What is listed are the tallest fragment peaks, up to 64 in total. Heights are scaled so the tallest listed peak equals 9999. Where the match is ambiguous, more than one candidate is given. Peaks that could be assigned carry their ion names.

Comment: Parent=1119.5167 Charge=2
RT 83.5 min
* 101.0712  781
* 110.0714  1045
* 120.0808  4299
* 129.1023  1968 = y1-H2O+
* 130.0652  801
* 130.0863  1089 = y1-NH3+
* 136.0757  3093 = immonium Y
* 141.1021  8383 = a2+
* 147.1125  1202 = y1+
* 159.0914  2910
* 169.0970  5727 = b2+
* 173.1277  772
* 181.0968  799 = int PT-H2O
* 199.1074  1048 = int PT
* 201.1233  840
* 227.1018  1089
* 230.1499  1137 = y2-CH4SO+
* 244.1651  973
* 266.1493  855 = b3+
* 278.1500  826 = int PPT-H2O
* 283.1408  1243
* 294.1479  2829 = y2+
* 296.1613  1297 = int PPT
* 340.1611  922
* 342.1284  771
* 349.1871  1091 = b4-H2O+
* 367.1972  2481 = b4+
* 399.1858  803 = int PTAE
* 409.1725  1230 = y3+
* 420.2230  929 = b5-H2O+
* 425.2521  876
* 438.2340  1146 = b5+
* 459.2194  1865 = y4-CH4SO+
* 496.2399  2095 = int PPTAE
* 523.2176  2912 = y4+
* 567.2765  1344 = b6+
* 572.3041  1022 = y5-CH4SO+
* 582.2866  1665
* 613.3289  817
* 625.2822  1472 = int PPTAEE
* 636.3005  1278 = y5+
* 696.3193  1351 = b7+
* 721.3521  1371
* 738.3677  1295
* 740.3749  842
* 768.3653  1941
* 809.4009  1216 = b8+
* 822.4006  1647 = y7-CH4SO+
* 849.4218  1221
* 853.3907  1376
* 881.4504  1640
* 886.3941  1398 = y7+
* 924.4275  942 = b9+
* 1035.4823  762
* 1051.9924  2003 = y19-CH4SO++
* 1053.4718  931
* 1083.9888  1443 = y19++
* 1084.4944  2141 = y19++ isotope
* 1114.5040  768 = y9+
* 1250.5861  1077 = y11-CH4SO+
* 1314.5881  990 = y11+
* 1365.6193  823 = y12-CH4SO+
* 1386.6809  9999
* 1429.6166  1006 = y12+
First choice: APPTAEELDAELDSYINDM(+15.99)K [90%]
Modified residues: oxidation on M19 | Calculated monoisotopic mass: 2237.0046 Da | Precursor mass error: +6.4 ppm | Matched intensity: 62% | Bond coverage: 16 of 19 | Species: Drosophila melanogaster | Residues the ladder does not order: A10-E11, L12-D13, S14-Y15

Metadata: The specimen is from Drosophila melanogaster. Proteins were digested with trypsin. Instrument: Q Exactive, HCD.